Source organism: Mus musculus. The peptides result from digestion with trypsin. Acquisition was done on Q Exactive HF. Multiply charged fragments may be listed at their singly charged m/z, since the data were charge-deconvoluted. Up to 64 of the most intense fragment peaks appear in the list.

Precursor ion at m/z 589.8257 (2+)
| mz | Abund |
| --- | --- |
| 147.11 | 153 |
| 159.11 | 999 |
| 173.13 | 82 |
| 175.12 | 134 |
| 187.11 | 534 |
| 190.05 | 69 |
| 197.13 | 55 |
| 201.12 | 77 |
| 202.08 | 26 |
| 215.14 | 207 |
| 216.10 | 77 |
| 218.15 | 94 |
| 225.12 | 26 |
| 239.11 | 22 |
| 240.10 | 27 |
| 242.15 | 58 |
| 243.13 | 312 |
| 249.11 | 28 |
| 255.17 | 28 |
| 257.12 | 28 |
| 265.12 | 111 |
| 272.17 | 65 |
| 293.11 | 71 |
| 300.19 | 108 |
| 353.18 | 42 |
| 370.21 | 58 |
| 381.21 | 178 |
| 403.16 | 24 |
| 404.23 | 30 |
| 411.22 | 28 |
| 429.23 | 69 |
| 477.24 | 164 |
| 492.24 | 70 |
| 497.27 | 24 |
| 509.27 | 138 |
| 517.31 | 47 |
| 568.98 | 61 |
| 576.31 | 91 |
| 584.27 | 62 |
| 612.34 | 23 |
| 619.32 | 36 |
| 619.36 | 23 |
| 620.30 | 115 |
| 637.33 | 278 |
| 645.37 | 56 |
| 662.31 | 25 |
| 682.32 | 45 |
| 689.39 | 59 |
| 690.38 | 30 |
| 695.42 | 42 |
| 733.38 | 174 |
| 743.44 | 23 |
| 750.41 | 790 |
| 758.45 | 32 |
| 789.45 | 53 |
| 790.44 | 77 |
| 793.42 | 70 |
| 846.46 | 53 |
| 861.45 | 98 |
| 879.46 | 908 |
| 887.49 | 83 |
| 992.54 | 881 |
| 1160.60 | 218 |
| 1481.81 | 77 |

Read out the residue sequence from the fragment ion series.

The 2+ precursor at m/z 589.8257 corresponds to a neutral mass of 1177.637 Da.

y series, read from the C-terminus, starting from water plus a proton (19.018):
y1 147.11: +128.09 = K
y2 218.15: +71.04 = A
y3 381.21: +163.06 = Y
y4 509.27: +128.06 = Q
y5 637.33: +128.06 = Q
y6 750.41: +113.08 = L/I
y7 879.46: +129.05 = E
y8 992.54: +113.08 = L/I
The whole peptide (MH+) lies 186.10 above the last y ion, matching possibly S + V (order not shown)

With a proton (1.007) as the starting point, the b ladder from the N-terminus reads:
b2 187.11: +186.10 = possibly S + V (order not shown)
b3 300.19: +113.08 = L/I
b4 429.23: +129.04 = E

Putting the steps together: [gap 186.10]LELQQYAK. This is not a full sequence. L is written for L/I.

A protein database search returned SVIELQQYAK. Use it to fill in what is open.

SV accounts for the 186.10 gap (calc. 186.100).
The peptide's calculated mass is 1177.634 Da.

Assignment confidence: secure, 99%
Fragment matches:
147.11,y1
218.15,y2
381.21,y3
509.27,y4
637.33,y5
750.41,y6
879.46,y7
992.54,y8
187.11,b2
300.19,b3
429.23,b4
201.12,y2-NH3
492.24,y4-NH3
620.30,y5-NH3
861.45,y7-H2O
411.22,b4-H2O
159.11,a2
215.14,internal IE-CO
225.12,internal IE-H2O
242.15,internal LQ
243.13,internal IE
257.12,internal QQ
370.21,internal LQQ